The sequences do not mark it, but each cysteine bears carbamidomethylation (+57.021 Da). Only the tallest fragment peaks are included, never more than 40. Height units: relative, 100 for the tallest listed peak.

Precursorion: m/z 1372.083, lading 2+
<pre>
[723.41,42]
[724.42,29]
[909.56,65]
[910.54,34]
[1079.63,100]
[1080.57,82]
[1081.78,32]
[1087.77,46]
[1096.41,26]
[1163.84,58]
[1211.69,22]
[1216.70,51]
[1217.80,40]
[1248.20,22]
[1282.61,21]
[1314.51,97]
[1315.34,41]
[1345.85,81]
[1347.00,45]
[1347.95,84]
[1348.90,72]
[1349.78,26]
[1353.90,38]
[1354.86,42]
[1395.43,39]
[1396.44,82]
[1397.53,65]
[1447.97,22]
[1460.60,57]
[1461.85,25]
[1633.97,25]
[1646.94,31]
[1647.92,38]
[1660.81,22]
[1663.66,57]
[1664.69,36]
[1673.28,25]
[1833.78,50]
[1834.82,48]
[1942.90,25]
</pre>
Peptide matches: {"GEDSCGAIFCWDEHGLGESFQLTK": "strong"}
Mods: only the fixed ones
Intensity explained: 36%
Observed mass: 2742.151 Da
Cleavage: one end was not made by the enzyme
Stretches of unproven order: G1-C10, G15-L16, G17-E18, S19-K24
Ion assignments: 723.41 = y6+, 909.56 = y8+, 910.54 = y8+ isotope, 1079.63 = y10+, 1080.57 = y10+ isotope, 1216.70 = y11+, 1217.80 = y11+ isotope, 1345.85 = y12+, 1347.00 = y12+ isotope, 1460.60 = y13+, 1646.94 = y14+, 1647.92 = y14+ isotope

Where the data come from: The sample is from Cutibacterium granulosum DSM 20700. Proteolysis: trypsin. Fragmentation: CID; instrument: Orbitrap Fusion Lumos. Expect fragment mass errors of up to 0.5 m/z.